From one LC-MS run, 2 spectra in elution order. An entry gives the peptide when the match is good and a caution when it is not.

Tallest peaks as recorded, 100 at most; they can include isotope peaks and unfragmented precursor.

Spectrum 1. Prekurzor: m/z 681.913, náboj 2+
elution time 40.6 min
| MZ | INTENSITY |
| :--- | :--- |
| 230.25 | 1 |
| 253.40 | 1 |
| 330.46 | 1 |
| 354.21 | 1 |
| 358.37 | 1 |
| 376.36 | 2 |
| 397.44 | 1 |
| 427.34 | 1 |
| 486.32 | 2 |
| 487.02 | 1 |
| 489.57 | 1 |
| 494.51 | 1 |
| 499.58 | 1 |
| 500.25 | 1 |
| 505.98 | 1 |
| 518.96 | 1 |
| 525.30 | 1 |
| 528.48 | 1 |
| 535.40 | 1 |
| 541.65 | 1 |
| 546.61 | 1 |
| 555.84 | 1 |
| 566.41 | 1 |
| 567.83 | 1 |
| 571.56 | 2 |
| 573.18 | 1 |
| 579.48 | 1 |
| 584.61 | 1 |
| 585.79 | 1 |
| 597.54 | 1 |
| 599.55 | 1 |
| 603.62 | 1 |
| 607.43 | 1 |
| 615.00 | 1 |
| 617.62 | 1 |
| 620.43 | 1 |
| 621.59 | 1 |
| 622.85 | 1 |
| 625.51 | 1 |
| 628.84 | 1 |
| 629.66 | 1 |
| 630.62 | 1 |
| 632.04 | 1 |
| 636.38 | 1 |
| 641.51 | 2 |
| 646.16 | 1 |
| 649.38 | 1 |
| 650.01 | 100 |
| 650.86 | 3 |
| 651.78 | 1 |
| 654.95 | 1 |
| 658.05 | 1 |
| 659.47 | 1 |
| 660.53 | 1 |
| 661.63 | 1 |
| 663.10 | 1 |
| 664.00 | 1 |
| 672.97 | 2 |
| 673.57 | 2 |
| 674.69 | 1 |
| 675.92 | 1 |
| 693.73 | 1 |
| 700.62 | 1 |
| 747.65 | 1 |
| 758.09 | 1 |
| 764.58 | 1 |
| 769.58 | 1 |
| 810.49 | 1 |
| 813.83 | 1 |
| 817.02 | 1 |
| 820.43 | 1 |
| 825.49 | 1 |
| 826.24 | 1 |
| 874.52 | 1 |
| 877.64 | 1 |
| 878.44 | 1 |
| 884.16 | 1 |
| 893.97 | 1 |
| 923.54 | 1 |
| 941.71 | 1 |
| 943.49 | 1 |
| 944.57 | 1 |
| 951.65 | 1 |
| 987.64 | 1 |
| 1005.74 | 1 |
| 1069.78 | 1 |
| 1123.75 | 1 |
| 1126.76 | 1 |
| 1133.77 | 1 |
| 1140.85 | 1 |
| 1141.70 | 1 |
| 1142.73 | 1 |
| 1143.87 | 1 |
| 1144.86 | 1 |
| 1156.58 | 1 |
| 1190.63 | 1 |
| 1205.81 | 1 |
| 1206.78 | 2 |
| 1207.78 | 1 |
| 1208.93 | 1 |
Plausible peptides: {"(tmt)-QQIM(ox)QLK(tmt)": "possible, 50%", "(tmt)-QQLM(ox)LQK(tmt)": "possible, 40%"}
More than one peptide fits the precursor and some of the fragments.
Fragment ions for the first candidate: parent-H2O(2+) (672.97)

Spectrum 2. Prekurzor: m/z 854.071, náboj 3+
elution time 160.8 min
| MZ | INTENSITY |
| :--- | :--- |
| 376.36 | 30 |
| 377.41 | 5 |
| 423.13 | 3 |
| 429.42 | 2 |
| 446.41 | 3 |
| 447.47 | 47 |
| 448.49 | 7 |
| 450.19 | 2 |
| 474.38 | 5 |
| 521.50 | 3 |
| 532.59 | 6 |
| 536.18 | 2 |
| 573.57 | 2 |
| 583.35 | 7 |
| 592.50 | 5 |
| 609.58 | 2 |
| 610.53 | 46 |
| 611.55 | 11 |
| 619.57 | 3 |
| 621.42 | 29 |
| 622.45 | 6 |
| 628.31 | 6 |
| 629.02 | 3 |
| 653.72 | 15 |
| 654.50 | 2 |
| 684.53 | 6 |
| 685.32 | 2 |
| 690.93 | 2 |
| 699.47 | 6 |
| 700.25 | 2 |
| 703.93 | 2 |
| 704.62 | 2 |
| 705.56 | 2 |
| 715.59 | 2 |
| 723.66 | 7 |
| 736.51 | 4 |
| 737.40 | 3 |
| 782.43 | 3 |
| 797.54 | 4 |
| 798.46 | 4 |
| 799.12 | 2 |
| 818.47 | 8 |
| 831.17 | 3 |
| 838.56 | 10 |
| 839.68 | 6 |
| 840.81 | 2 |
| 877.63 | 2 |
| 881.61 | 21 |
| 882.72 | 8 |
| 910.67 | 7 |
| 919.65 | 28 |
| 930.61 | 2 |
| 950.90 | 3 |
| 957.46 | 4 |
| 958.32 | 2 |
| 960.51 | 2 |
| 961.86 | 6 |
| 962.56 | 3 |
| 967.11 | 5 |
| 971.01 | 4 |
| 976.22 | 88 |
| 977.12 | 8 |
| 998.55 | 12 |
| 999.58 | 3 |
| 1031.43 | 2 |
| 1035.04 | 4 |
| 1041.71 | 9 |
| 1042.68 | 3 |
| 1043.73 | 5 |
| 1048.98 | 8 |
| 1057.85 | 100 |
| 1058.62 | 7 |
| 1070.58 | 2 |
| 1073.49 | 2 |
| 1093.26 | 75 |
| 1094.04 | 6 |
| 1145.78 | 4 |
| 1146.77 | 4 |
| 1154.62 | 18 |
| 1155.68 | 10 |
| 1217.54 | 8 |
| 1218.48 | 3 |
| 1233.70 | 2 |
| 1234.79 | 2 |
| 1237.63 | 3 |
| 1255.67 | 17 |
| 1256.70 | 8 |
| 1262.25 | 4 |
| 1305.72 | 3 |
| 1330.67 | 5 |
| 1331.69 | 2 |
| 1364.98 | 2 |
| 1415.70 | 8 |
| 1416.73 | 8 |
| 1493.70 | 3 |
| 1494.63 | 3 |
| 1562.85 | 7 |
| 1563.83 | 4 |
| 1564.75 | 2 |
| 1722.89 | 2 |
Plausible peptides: {"(tmt)-DEFPYC(cam)LTC(cam)FC(cam)DLYAK(tmt)": "confident, 99%"}
Fragment ions: b14(2+) (1057.85); b13(2+) (976.22); b15(2+) (1093.26); y2 (447.47); y3 (610.53); y1 (376.36); b3 (621.42); b12(2+) (919.65); b5 (881.61); b7 (1154.62); b8 (1255.67); y8(2+) (653.72); y6 (998.55); y3 iso1 (611.55); y5 (838.56); b7 iso1 (1155.68); b6 (1041.71); b8 iso1 (1256.70); b9 (1415.70); b5 iso1 (882.72); b9 iso1 (1416.73); y4 (723.66); b10 (1562.85); y2 iso1 (448.49); b3 iso1 (622.45); y5 iso1 (839.68); b2 (474.38); y1 iso1 (377.41); y3-H2O (592.50); y7 (1145.78); b10 iso1 (1563.83); y7 iso1 (1146.77); y6 iso1 (999.58); a2 (446.41); y8 (1305.72); b8-H2O (1237.63); b6 iso1 (1042.68); y2-H2O (429.42); b11 (1722.89)

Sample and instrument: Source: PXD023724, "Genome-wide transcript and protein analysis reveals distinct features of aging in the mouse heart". Species: Mus musculus. Recorded for this sample: strain: Diversity Outbred; material: heart; mixed in run: 10 mice of ages 6, 12 and 18 months, both sexes. The protein sample was treated with trypsin for digestion. Instrument = Orbitrap Fusion; fragmentation = CID. Expect fragment mass errors of up to 0.5 m/z.